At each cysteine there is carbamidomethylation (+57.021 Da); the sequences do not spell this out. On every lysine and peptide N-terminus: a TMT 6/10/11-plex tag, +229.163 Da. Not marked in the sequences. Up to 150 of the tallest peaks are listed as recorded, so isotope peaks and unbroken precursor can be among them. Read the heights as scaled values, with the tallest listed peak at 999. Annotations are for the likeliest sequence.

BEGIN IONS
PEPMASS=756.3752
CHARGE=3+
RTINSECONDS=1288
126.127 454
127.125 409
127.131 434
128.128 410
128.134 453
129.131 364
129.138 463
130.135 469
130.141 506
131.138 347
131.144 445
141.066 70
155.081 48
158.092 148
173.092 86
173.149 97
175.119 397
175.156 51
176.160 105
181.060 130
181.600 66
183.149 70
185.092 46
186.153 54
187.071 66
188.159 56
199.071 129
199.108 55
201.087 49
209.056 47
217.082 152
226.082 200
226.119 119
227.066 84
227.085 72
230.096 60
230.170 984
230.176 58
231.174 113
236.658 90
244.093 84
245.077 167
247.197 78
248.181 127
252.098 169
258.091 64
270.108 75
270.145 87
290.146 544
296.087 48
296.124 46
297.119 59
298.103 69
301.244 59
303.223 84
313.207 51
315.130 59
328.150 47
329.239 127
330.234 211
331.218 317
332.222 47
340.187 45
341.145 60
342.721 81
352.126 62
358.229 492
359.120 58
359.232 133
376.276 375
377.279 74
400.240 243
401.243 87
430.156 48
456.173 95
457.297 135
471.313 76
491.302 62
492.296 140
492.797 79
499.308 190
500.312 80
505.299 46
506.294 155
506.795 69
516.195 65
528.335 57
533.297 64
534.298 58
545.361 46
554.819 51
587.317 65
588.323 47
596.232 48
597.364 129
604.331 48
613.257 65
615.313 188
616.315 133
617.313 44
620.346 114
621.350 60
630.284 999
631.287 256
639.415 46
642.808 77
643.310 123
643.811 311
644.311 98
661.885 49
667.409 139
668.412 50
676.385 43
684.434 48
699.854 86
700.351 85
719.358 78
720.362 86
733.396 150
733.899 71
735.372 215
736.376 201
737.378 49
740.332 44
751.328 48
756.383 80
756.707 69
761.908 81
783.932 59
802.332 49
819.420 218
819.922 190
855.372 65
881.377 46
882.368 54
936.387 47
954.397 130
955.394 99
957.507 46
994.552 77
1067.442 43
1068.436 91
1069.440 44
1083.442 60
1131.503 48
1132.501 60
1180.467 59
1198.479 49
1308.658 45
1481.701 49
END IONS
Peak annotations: y1 = 175.119 | y2 = 290.146 | y5 = 630.284 | y7 = 802.332 | b1 = 329.239 | b2 = 457.297 | b3 = 528.335 | b4 = 684.434 | b4^2 = 342.721 | b7^2 = 506.294 | b8^2 = 554.819 | b11^2 = 733.396 | b12^2 = 761.908 | b13^2 = 819.420 | y1-17 = 158.092 | y5-17 = 613.257 | b4-17 = 667.409 | b7-17 = 994.552 | a1 = 301.244 | int(GDP) = 270.108 | int(PTE) = 328.150 | int(EPL) = 340.187 | int(DPQ) = 341.145 | int(QDD) = 359.120 | int(DPQD) = 456.173 | intact tag = 230.170 | tag reporter = 126.127 | tag reporter = 127.125 | tag reporter = 127.131 | tag reporter = 128.128 | tag reporter = 128.134 | tag reporter = 129.131 | tag reporter = 129.138 | tag reporter = 130.135 | tag reporter = 130.141 | tag reporter = 131.138 | tag reporter = 131.144 | intact tag 13C = 231.174 | b7^2 13C = 506.795 | y5 13C = 631.287 | b4-17 13C = 668.412 | b11^2 13C = 733.899 | b13^2 13C = 819.922
What it could be:
* VQARPTEPLEDGDPQDDR	firm
Matched intensity: 51% | Residues whose order the peaks leave open: P5-E7, L9-D11, P14-D16

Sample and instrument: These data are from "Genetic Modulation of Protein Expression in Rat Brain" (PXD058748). The sample analysed here came from Rattus norvegicus. Recorded for this sample: material: whole brain. The sample was digested using trypsin. The instrument in this experiment was Orbitrap Fusion; ions were fragmented by HCD.